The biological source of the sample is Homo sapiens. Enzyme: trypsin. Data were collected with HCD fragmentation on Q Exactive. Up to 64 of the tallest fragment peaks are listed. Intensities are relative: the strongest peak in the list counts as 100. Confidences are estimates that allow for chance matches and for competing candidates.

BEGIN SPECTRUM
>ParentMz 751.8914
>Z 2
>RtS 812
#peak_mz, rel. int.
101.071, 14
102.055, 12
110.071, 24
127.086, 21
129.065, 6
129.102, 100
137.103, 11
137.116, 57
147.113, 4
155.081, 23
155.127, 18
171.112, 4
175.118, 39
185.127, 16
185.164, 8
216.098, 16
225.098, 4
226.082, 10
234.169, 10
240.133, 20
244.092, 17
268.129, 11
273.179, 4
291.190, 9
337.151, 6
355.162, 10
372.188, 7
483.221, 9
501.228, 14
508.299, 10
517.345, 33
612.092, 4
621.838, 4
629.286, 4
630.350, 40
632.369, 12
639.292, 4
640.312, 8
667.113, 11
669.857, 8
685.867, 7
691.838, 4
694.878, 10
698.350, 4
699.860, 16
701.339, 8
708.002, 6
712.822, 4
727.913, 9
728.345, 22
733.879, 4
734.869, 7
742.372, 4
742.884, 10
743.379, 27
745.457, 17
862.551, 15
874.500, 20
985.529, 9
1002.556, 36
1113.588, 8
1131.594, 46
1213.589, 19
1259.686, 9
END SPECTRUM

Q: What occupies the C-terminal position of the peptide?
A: R = arginine.

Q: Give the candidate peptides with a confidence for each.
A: NEKEQELDTLKR (confidence 99%)

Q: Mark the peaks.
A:
101.071	imm. Q
102.055	imm. E
175.118	y1
216.098	a2
226.082	b2-18
244.092	b2
355.162	b3-17
372.188	b3
483.221	b4-18
501.228	b4
517.345	y4
621.838	y10-17^2
629.286	b5
630.350	y10^2
632.369	y5
685.867	y11-18^2
694.878	y11^2
742.884	prec-18^2
743.379	prec-17^2
745.457	y6
874.500	y7
985.529	y8-17
1002.556	y8
1113.588	y9-18
1131.594	y9
1259.686	y10

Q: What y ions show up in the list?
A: y1, y4, y5, y6, y7, y8, y9, y10 and y11.

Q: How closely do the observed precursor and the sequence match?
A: The m/z calculates to 751.8941, so the error is -3.6 ppm.

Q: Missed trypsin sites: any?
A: Missed cleavages: 2; C-terminal to K3 and K11.

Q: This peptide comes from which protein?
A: DNA topoisomerase 2-alpha (TOP2A, P11388), residues 1149 to 1160.